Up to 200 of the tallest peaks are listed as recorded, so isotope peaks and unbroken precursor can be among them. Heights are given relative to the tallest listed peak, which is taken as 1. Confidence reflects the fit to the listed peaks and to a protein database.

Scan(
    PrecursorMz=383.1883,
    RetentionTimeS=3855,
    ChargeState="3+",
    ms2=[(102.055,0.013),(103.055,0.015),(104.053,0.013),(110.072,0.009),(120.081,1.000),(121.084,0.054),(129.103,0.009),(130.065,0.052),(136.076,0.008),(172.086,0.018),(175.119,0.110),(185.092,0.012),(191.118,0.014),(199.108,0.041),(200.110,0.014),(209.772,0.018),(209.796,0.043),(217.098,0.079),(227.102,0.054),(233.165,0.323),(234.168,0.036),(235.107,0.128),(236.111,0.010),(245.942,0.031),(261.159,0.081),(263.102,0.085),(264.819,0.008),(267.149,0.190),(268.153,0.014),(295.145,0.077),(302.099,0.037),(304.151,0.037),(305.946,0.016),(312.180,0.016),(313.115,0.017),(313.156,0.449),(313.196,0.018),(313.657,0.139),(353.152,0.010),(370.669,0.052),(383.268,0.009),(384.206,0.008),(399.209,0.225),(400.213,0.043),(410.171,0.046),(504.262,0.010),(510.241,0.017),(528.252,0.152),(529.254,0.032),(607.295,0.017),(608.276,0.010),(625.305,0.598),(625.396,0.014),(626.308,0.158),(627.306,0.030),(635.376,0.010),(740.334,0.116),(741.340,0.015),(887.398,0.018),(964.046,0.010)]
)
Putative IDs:
#1 LFFDPESHR	0.99
Formula: C53H74N14O15
Precursor mass error: -2.4 ppm
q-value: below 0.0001
Order not shown by the fragments: L1-F2
Fragment matches:
imm(E)	102.055
imm(H)	110.072
imm(F)	120.081
imm(F) M+1	121.084
y1	175.119
int PE-CO	199.108
int PE-CO M+1	200.110
int PE	227.102
a2	233.165
a2 M+1	234.168
int FD-CO	235.107
int FD-CO M+1	236.111
b2	261.159
int FD	263.102
int FF-CO	267.149
int FF-CO M+1	268.153
int FF	295.145
y5-H2O++	304.151
y2	312.180
y5++	313.156
y5++ M+1	313.657
y6++	370.669
y3	399.209
y3 M+1	400.213
int FFD	410.171
y4-H2O	510.241
y4	528.252
y4 M+1	529.254
y5-H2O	607.295
y5-NH3	608.276
y5	625.305
y5 M+1	626.308
y5 M+2	627.306
y6	740.334
y6 M+1	741.340
y7	887.398

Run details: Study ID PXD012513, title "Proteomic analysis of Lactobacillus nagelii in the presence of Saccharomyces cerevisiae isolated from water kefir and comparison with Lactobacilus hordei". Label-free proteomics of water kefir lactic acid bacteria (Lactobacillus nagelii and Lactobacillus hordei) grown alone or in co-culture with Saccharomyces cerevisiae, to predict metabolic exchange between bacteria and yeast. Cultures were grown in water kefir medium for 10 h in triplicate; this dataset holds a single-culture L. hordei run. Recorded for this sample: organism: Liquorilactobacillus hordei; strain: TMW 1.1822; material: whole culture cells; treatment: none (single culture); time: 10 hour; medium: water kefir medium. Enzyme: trypsin. MS/MS on Q Exactive HF, fragmentation by HCD.